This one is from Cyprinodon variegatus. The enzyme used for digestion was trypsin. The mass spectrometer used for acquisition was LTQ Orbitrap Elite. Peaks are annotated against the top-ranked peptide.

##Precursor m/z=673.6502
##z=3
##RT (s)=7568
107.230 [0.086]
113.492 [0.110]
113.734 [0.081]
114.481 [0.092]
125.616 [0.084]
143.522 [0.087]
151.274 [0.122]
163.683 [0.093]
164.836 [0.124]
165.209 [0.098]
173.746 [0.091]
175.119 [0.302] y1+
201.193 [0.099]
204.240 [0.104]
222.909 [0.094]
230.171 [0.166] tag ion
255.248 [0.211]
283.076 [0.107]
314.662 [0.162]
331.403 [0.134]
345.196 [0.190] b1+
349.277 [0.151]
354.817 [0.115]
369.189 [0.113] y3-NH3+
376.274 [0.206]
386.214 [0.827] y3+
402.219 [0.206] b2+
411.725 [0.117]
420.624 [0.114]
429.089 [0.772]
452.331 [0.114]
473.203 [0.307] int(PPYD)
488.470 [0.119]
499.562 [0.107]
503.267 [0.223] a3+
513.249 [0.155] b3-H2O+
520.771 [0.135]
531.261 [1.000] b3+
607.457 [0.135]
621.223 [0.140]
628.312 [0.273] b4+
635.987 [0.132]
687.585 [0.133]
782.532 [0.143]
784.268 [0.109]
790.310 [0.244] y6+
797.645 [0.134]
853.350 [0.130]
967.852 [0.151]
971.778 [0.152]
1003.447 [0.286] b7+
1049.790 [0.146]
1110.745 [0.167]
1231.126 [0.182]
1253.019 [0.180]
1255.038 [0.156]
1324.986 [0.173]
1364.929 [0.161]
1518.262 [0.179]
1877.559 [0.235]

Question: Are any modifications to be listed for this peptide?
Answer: Yes, the following: a TMT 6/10/11-plex tag on the N-terminus, deamidation on N1 and carbamidomethylation on C11.

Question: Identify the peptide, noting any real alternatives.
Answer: [TMT6plex]-N[Deamidated]GEPPYDLIEC[Carbamidomethyl]DPNR (prob. 99%)